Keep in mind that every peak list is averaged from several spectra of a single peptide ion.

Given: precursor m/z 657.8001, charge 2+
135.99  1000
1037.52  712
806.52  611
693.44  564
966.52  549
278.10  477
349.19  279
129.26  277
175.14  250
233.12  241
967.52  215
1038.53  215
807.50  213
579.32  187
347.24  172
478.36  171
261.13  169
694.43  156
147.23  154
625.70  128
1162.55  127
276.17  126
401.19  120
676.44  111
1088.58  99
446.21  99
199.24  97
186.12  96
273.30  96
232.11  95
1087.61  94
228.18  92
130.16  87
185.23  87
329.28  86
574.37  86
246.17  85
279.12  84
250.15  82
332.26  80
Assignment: YNAC[+57.0215]LNTMATR
How sure: 99%
Modifications: carbamidomethylation on C4
Elemental formula: C53H87N17O18S2
Cleavages seen: 9 of 10
Order not shown by the fragments: Y1-N2
Fragment matches:
m/z 175.14: y1
m/z 276.17: y2
m/z 347.24: y3
m/z 478.36: y4
m/z 579.32: y5
m/z 693.44: y6
m/z 806.52: y7
m/z 966.52: y8
m/z 1037.52: y9
m/z 278.10: b2
m/z 349.19: b3
m/z 329.28: y3-H2O
m/z 676.44: y6-NH3
m/z 261.13: b2-NH3
m/z 332.26: b3-NH3
m/z 250.15: a2
m/z 694.43: y6 isotope
m/z 807.50: y7 isotope
m/z 967.52: y8 isotope
m/z 1038.53: y9 isotope

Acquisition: Origin (species): Zea mays. How were the ions fragmented? By HCD. Expect fragment mass errors of up to 0.5 m/z.